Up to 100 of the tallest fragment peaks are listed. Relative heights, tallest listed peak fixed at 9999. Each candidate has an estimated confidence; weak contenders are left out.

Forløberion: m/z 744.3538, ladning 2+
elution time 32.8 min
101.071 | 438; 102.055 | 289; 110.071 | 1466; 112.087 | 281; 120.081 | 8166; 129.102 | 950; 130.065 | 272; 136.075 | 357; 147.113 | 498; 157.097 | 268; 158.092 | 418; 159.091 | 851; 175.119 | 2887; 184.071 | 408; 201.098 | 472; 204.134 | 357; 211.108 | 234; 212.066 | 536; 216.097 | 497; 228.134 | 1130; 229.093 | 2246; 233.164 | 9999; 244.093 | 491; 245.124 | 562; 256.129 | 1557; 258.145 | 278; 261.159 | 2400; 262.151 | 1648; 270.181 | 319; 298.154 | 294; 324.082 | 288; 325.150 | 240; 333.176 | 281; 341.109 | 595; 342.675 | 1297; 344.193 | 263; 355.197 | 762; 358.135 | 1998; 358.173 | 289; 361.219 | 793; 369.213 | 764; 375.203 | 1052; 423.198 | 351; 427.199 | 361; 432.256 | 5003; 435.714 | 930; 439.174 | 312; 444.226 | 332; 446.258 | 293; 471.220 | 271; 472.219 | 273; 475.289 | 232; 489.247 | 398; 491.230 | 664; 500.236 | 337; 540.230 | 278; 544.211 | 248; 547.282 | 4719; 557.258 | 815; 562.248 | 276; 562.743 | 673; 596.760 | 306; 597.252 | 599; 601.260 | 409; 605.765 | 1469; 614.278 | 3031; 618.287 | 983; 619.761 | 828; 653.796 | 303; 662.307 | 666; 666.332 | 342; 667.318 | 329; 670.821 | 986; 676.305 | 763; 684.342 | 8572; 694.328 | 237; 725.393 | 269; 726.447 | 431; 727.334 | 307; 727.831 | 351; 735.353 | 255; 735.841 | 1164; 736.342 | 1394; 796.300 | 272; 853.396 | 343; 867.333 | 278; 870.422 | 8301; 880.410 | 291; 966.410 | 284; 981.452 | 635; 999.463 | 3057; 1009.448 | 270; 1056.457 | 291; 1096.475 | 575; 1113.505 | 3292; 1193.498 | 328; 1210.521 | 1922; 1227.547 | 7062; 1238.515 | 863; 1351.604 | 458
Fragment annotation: immonium E (102.055), immonium H (110.071), immonium R-17 (112.087), immonium F (120.081), y1-17 (158.092), immonium W (159.091), y1 (175.119), internal NN-28 (201.098), internal NE-28 (216.097), internal IN (228.134), internal NN (229.093), a2 (233.164), internal NE (244.093), y2-17 (245.124), internal AVS (258.145), b2 (261.159), y2 (262.151), y6^2 (342.675), y3-17 (344.193), internal NNE (358.135), b3-17 (358.173), y3 (361.219), b3 (375.203), internal HDAV (423.198), y7-17^2 (427.199), y4 (432.256), y7^2 (435.714), internal WHD (439.174), b7^2 (471.220), b4-17 (472.219), b4 (489.247), y8-18^2 (491.230), y8^2 (500.236), internal NNEW (544.211), y5 (547.282), y9^2 (557.258), b5-17 (601.260), y10-17^2 (605.765), y10^2 (614.278), b5 (618.287), y11-17^2 (662.307), y6-18 (666.332), y6-17 (667.318), y11^2 (670.821), y6 (684.342), p-18^2 (735.353), p-17^2 (735.841), p-17^2 isotope (736.342), y7-17 (853.396), y7 (870.422), y8-18 (981.452), y8 (999.463), b8 (1056.457), y9-17 (1096.475), y9 (1113.505), y10-17 (1210.521), y10 (1227.547)
Best match: FINNEWHDAVSR - secure
Chemical formula: C66H94N20O20 | Calculated mass: 1486.6953 Da | Protein match: Aldehyde dehydrogenase, mitochondrial (ALDH2, P05091) | Residues: 40-51 | Organism: Homo sapiens | Order taken from the database: none

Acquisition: Sampled organism(s): Homo sapiens. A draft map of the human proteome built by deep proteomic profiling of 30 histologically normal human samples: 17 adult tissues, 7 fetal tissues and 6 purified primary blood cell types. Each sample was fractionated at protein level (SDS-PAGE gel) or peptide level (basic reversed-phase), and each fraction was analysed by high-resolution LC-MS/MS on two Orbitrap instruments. Frag. method: HCD.